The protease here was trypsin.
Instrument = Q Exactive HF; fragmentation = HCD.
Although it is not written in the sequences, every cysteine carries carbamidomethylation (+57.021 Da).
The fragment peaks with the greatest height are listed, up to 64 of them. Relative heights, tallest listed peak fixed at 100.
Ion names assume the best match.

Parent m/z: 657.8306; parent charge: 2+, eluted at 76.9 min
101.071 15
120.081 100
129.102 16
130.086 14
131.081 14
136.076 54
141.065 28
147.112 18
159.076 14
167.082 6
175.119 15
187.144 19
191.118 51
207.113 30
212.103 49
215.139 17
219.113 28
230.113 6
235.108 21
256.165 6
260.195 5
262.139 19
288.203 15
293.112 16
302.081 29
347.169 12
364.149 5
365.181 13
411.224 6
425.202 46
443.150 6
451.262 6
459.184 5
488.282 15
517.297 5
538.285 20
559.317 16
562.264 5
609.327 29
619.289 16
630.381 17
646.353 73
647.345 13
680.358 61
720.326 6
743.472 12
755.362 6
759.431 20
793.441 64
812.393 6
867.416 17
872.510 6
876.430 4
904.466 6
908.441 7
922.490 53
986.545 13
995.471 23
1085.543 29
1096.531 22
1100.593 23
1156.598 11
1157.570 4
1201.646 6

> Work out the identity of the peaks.
147.112	y_1 +K
262.139	y_2 +D
425.202	y_3 +Y
538.285	y_4 +I
609.327	y_5 +A
680.358	y_6 +A
793.441	y_7 +L
922.490	y_8 +E
1085.543	y_9 +Y
159.076	b_2 +GT
230.113	b_3 +A
129.102	y_1-H2O
130.086	y_1-NH3
904.466	y_8-H2O
141.065	b_2-H2O
212.103	b_3-H2O
131.081	a_2
207.113	int(AY-CO)
235.108	int(AY)
256.165	int(LAA)
293.112	int(YE)
364.149	int(AYE)
136.076	Imm-Y

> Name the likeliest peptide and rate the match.
GTAYELAAIYDK
Conf.: 99%
Likely interfering peptide: ITNNELLEQLK, 2+, precursor 657.87. Ions: b_2 215.139, y_2 260.195, y_4 517.297, y_5 630.381, y_7 872.510, y_8 986.545, y_9 1100.593, y_10 1201.646